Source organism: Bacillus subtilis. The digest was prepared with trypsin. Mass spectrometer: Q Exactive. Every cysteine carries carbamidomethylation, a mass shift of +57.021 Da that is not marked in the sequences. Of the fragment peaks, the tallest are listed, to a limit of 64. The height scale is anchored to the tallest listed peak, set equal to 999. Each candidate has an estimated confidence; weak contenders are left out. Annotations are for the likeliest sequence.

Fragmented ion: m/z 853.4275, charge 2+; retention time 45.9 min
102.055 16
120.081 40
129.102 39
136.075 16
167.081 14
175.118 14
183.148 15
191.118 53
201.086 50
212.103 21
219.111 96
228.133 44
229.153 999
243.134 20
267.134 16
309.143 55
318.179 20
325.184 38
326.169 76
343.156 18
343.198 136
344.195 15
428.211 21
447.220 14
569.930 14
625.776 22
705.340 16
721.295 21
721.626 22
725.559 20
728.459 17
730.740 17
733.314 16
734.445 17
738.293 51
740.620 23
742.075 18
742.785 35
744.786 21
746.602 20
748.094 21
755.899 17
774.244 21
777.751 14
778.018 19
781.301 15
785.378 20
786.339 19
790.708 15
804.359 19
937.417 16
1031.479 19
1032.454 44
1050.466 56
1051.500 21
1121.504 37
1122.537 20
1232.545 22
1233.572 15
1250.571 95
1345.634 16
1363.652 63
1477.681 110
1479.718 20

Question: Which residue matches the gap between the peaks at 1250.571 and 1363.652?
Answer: The spacing comes out at 113.081. That corresponds to leucine or isoleucine (L/I), residue mass 113.084.

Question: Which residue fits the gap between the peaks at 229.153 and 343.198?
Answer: Observed 114.045, residue mass 114.043, matched to asparagine (N).

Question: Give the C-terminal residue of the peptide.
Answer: Residue: leucine or isoleucine (L/I).

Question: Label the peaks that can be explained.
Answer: 102.055 is Imm-E | 120.081 is Imm-F | 191.118 is a2 | 201.086 is int(AE) | 212.103 is int(NP) | 219.111 is b2 | 228.133 is int(IN) | 229.153 is y2 | 243.134 is int(EI) | 318.179 is b3 | 325.184 is y3-18 | 326.169 is y3-17 | 343.198 is y3 | 428.211 is int(AEIN) | 447.220 is b4 | 625.776 is b11^2 | 937.417 is b8 | 1032.454 is b9-18 | 1050.466 is b9 | 1121.504 is b10 | 1232.545 is b11-18 | 1250.571 is b11 | 1345.634 is b12-18 | 1363.652 is b12 | 1477.681 is b13

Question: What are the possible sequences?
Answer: AFVEKDCSIAEINPL - very high

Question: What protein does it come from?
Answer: Succinate--CoA ligase [ADP-forming] subunit beta (sucC, P80886), residues 187 to 201.

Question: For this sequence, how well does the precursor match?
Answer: Computed m/z 853.4269, giving +0.7 ppm error.

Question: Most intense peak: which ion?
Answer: m/z 229.153 is due to y2, that is, the last 2 residues (PL), charge 1+.